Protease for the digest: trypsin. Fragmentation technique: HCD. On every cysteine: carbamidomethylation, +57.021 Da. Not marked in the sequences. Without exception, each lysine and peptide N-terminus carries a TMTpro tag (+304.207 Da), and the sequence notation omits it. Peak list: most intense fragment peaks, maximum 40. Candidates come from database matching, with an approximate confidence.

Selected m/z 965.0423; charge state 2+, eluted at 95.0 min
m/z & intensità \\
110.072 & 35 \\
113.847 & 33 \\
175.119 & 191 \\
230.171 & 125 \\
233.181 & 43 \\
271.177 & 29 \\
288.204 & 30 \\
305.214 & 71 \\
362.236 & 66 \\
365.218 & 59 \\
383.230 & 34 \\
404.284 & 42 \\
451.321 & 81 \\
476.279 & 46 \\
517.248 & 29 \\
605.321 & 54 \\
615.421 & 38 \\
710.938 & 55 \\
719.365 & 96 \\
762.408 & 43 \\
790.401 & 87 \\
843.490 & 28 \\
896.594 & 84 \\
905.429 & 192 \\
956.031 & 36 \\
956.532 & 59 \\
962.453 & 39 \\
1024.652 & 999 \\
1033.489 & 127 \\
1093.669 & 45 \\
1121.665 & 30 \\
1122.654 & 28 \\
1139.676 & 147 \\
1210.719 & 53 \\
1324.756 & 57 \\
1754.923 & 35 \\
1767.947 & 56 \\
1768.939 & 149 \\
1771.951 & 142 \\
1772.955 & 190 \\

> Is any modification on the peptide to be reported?
Yes. The peptide carries the following: deamidation on N6.

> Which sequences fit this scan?
1. GNENAN(deam)GAPAITLLIR (99%)

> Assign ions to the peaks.
175.12: y1, 271.18: y2-NH3, 288.20: y2, 305.21: whole tag, 362.24: b1, 383.23: int(PAIT), 476.28: b2, 605.32: b3, 615.42: y5, 719.37: b4, 762.41: a5, 790.40: b5, 896.59: y8, 905.43: b6, 956.03: prec-H2O^2, 956.53: prec-NH3^2, 962.45: b7, 1024.65: y10, 1033.49: b8, 1121.67: y11-H2O, 1122.65: y11-NH3, 1139.68: y11, 1210.72: y12, 1324.76: y13

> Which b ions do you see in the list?
b1, b2, b3, b4, b5, b6, b7 and b8.

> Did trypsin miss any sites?
No.

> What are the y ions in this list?
y1, y2, y5, y8, y10, y11, y12 and y13.